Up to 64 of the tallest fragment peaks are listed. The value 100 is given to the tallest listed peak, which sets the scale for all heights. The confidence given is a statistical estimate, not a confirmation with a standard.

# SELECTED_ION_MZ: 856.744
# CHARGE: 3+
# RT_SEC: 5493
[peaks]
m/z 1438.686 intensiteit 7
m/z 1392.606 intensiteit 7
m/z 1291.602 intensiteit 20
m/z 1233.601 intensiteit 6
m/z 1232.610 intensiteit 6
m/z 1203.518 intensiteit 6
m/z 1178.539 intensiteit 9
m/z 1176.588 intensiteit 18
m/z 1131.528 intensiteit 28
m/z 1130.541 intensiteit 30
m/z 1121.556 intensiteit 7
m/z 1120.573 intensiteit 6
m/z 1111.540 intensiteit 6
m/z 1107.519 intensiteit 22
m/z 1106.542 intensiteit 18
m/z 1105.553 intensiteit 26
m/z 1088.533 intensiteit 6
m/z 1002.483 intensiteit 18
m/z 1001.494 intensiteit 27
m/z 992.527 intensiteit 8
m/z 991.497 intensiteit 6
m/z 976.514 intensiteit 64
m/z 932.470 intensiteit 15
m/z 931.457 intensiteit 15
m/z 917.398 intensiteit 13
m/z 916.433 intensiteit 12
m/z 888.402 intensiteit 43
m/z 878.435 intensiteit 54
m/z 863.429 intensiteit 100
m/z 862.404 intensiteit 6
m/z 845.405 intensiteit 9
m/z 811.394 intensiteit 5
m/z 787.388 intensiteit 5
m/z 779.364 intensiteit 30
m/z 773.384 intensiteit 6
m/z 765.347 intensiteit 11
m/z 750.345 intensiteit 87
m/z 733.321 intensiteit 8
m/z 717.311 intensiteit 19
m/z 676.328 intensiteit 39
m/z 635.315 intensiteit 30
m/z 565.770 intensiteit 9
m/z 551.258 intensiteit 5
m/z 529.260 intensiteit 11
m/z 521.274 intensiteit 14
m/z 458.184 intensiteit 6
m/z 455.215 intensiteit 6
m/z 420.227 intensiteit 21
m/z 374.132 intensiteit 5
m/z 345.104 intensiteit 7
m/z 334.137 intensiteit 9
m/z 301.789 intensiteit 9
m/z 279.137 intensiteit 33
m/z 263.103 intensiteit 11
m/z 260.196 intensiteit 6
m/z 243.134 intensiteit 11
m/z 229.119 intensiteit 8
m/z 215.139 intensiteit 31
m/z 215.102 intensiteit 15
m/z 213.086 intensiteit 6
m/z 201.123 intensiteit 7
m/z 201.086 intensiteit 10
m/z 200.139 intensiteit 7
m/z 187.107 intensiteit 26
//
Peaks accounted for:
260.196 → y2
420.227 → y3
521.274 → y4
635.315 → y5
750.345 → y6
863.429 → y7
976.514 → y8
1105.553 → y9
1176.588 → y10
1438.686 → y12
215.102 → b2
529.260 → b5
676.328 → b6
773.384 → b7
888.402 → b8
1001.494 → b9
1130.541 → b10
565.770 → b10²⁺
733.321 → y6-NH3
1088.533 → y9-NH3
187.107 → a2
200.139 → AK internal
201.086 → AE internal
201.123 → DI-CO internal
213.086 → PD internal
215.139 → IE-CO internal
229.119 → DI internal
243.134 → IE internal
263.103 → DF internal
334.137 → FDA internal
455.215 → PDIE internal
717.311 → PDIEFD internal
Sequence: DVAKDFPDIEFDAELLDNTC[+57.0215]LK, probability 99%
Theoretical neutral mass: 2567.2101 Da
Matched intensity: 63%

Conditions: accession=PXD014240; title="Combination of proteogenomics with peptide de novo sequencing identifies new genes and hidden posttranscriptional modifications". Taxon: Sordaria macrospora. Experimental condition: strain: R19027 (wild type); genotype: wild type; genome: PRJNA391581; material: mycelium; time: 7 days; medium: BMM liquid medium; method: trypsin digestion, pH 8. Proteolysis: trypsin.